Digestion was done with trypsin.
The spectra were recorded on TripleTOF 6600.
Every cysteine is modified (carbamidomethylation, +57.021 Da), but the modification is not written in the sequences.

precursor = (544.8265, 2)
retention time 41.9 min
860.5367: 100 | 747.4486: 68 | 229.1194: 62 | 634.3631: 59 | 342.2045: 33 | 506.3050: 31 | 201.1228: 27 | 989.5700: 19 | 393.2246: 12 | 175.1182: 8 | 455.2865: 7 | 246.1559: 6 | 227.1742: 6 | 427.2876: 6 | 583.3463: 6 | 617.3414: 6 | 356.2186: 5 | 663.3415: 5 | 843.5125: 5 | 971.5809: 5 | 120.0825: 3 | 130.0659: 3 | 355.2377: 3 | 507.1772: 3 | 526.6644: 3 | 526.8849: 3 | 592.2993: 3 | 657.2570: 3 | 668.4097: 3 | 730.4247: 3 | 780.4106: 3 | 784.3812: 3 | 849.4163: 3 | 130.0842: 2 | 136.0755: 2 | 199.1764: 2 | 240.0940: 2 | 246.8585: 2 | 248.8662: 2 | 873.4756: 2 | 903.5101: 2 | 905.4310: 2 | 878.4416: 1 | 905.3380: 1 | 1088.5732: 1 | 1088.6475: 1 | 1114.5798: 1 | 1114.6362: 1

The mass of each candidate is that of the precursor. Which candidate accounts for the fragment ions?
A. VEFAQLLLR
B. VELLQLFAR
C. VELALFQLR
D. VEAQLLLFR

B; VELLQLFAR. Matched fragment ions of the b and y series: 4 for A, 13 for B, 6 for C and 4 for D.

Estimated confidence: high
Peak annotations:
m/z 175.1182: y1
m/z 246.1559: y2
m/z 393.2246: y3
m/z 506.3050: y4
m/z 634.3631: y5
m/z 747.4486: y6
m/z 860.5367: y7
m/z 989.5700: y8
m/z 229.1194: b2
m/z 342.2045: b3
m/z 455.2865: b4
m/z 583.3463: b5
m/z 843.5125: b7
m/z 617.3414: y5-NH3
m/z 730.4247: y6-NH3
m/z 971.5809: y8-H2O
m/z 201.1228: a2
m/z 1088.6475: precursor
m/z 227.1742: LL internal
m/z 356.2186: ELL internal
m/z 120.0825: imm(F)